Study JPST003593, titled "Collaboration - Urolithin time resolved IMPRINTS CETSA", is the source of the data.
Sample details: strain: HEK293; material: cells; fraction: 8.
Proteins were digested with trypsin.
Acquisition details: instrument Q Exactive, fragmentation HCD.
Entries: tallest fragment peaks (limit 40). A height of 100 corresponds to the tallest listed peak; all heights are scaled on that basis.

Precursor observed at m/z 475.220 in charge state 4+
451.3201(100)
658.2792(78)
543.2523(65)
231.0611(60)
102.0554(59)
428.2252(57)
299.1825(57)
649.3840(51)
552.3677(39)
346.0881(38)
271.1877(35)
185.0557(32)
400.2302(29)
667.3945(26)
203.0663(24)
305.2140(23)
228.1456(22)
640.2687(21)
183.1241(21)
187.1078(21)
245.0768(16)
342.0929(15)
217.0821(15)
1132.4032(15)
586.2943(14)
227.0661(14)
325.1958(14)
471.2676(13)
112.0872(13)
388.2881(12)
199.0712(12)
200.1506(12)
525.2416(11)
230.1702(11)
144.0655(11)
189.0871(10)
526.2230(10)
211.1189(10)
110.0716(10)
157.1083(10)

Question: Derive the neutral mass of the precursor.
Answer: Subtract 1.00728 from the m/z and multiply the result by 4: 1896.851 Da.

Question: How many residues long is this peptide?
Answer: The peptide has 14 residues.

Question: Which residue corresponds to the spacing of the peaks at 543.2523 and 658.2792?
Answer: Between the peaks lies a gap of 115.0269, matching aspartate (D), for which the residue mass is 115.0269.

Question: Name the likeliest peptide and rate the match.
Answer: RAAEDDEDDDVDTK[TMTpro] (99%)

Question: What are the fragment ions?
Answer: 102.0554 Imm-E | 112.0872 Imm-R-NH3 | 189.0871 internal DT-CO | 199.0712 internal DT-H2O | 200.1506 a2 | 203.0663 internal DD-CO | 211.1189 b2-NH3 | 217.0821 internal DT | 227.0661 internal ED-H2O | 228.1456 b2 | 231.0611 internal DD | 245.0768 internal ED | 271.1877 a3 | 299.1825 b3 | 305.2140 intact tag | 325.1958 y3-H2O²⁺ | 346.0881 internal DDD | 400.2302 a4 | 428.2252 b4 | 451.3201 y1 | 525.2416 b5-H2O | 526.2230 b5-NH3 | 543.2523 b5 | 552.3677 y2 | 640.2687 b6-H2O | 649.3840 y3-H2O | 658.2792 b6 | 667.3945 y3 | 1132.4032 b10

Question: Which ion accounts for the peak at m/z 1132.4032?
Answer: The peak at m/z 1132.4032 comes from b10, that is, the first 10 residues (RAAEDDEDDD), charge 1+.

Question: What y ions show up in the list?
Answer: y1, y2 and y3.

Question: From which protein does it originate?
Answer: Prothymosin alpha (PTMA, P06454), residues 90 to 103.

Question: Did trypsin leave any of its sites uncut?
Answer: 1, on the C-terminal side of R1.